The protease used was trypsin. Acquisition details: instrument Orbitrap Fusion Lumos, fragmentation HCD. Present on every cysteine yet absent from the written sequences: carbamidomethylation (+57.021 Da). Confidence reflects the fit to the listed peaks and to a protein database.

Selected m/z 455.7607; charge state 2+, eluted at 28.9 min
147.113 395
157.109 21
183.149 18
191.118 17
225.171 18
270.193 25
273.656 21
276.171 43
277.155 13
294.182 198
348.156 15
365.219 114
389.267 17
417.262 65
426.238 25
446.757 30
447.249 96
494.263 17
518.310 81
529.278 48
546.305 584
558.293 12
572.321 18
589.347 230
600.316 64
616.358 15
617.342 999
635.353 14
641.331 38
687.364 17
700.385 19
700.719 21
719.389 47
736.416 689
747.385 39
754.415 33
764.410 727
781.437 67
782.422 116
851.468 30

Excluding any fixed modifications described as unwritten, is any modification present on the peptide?
No, none.

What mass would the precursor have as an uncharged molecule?
909.507 Da [(m/z − 1.00728) × 2].

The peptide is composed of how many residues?
It has 7 residues.

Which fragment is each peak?
147.113 -> y1 | 270.193 -> b2 | 273.656 -> b4++ | 276.171 -> y2-H2O | 277.155 -> y2-NH3 | 294.182 -> y2 | 348.156 -> FEA internal | 365.219 -> y3 | 389.267 -> a3 | 417.262 -> b3 | 446.757 -> parent-H2O++ | 447.249 -> parent-NH3++ | 494.263 -> y4 | 518.310 -> a4 | 529.278 -> b4-NH3 | 546.305 -> b4 | 589.347 -> a5 | 600.316 -> b5-NH3 | 617.342 -> b5 | 641.331 -> y5 | 736.416 -> a6 | 747.385 -> b6-NH3 | 754.415 -> y6 | 764.410 -> b6

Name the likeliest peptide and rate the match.
RIFEAFK
Reliability: 99%

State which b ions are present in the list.
b2, b3, b4, b5 and b6.

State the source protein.
Splicing factor 3B subunit 2 (SF3B2, Q13435, Homo sapiens), residues 388 to 394; the same sequence is also encoded elsewhere (other genes: 1).

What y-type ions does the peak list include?
y1, y2, y3, y4, y5 and y6.